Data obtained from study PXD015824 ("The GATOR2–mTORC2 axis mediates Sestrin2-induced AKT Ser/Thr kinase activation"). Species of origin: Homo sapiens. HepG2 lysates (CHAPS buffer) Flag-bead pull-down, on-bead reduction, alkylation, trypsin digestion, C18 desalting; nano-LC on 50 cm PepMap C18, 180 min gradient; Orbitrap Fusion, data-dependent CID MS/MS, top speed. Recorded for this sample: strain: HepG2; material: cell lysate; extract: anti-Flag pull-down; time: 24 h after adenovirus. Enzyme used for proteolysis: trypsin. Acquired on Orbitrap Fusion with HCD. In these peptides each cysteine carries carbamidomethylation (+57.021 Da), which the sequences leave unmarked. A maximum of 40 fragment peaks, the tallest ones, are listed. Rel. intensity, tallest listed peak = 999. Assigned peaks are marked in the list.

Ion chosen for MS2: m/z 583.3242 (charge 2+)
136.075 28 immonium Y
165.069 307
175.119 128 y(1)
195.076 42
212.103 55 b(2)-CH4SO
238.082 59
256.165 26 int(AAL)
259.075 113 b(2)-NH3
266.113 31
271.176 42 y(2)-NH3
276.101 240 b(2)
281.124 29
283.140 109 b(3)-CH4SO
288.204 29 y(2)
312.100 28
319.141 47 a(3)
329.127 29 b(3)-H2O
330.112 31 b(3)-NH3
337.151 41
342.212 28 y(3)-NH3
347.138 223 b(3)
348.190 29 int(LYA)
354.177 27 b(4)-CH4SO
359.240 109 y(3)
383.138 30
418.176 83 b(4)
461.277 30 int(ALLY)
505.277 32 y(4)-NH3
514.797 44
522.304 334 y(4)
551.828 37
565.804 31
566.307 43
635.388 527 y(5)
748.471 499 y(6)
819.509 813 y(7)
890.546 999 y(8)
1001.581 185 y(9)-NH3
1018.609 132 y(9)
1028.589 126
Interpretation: M(ox)QAALLYALR, firm, 99%
Modified residues: oxidation on M1; Formula: C52H88N14O14S; Theoretical neutral mass: 1164.6325 Da; Precursor error: +1.1 ppm; Share of listed intensity explained: 85%; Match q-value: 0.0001; Observed mass: 1164.634 Da; Order not fixed by the main ion series: none